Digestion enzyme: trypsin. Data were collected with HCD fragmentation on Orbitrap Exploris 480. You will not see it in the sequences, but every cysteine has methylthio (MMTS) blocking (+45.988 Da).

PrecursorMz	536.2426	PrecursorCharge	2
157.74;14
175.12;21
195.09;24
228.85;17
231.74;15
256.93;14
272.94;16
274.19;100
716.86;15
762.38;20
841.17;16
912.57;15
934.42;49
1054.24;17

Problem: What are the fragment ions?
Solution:
- y1, 175.12
- y2, 274.19
- y8, 762.38
- y10, 934.42
- b2, 195.09

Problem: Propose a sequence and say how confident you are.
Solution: HGDASTGGDVR (prob. 0.99)

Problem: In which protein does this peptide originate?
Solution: Uncharacterized protein (AXG93_773s1860, A0A176WCI0), residues 305 to 315.

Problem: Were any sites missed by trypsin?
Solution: Zero missed sites.

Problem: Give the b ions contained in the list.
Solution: b2.

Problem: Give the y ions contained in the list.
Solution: y1, y2, y8 and y10.